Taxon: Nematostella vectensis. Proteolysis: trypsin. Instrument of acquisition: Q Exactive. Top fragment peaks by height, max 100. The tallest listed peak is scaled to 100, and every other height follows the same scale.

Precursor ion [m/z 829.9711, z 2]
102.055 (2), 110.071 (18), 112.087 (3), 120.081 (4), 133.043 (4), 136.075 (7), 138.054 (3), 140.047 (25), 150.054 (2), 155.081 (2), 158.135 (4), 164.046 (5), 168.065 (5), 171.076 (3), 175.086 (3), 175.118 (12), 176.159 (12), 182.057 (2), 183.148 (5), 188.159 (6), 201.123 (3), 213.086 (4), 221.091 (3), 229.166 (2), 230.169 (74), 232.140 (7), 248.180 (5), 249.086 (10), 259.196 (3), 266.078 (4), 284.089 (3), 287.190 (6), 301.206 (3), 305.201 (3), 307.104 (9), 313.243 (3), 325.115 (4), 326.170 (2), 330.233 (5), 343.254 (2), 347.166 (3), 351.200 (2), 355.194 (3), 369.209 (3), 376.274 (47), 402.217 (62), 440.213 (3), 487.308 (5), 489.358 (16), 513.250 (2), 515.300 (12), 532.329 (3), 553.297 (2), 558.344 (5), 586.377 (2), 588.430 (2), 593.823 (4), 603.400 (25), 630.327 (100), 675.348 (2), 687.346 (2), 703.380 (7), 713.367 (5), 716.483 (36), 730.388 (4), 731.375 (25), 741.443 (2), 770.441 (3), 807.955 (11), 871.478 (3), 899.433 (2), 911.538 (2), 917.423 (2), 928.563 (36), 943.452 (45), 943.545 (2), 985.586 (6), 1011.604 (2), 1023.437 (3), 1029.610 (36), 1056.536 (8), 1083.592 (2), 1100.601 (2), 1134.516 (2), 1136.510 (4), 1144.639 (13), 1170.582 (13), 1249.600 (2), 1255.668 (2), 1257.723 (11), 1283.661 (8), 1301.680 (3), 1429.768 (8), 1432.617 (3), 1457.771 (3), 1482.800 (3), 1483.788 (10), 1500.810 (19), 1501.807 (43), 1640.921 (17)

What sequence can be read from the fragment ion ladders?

The precursor is at m/z 829.9711, its charge is 2+, and its neutral mass is 1657.928 Da.

y ladder (C-terminus first), start = water + proton (19.018):
y1 376.274: +357.256 = K(+229.16)
y2 489.358: +113.084 = L/I
y3 603.400: +114.042 = N
y4 716.483: +113.083 = L/I
y6 928.563: +212.080 = a gap that could be D + P
y7 1029.610: +101.047 = T
y8 1144.639: +115.029 = D
y9 1257.723: +113.084 = L/I
How far from the last y ion to MH+? 401.21 = a gap that could be D + G, after taking off the terminal +229.16

Series: b; read from: N-terminus; start: a proton (1.007):
b1 287.190: +286.183 = G with the terminal +229.16
b2 402.217: +115.027 = D
b3 515.300: +113.083 = L/I
b4 630.327: +115.027 = D
b5 731.375: +101.048 = T
b7 943.452: +212.077 = a gap that could be D + P
b8 1056.536: +113.084 = L/I
b9 1170.582: +114.046 = N
b10 1283.661: +113.079 = L/I
Taking water and the last b ion from MH+ leaves 357.26 = K(+229.16)

Sequence with mass gaps: (tmt)-GDLDT<212.077>LNLK(tmt). Any L could be I.

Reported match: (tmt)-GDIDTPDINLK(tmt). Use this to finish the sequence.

212.077: PD, 212.080 by calculation
Its calculated mass is 1657.929 Da, and the precursor gives 1657.928.

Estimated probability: 0.99
Peak annotations: y1 = 376.27; y2 = 489.36; y3 = 603.40; y4 = 716.48; y6 = 928.56; y7 = 1029.61; y8 = 1144.64; y9 = 1257.72; b1 = 287.19; b2 = 402.22; b3 = 515.30; b4 = 630.33; b5 = 731.38; b7 = 943.45; b8 = 1056.54; b9 = 1170.58; b10 = 1283.66; y3-NH3 = 586.38; y6-NH3 = 911.54; y7-H2O = 1011.60; b5-H2O = 713.37; a1 = 259.20; a3 = 487.31; a5 = 703.38; a10 = 1255.67; int PD = 213.09; int PDI = 326.17; int PDIN = 440.21; int PDINL = 553.30; whole tag = 230.17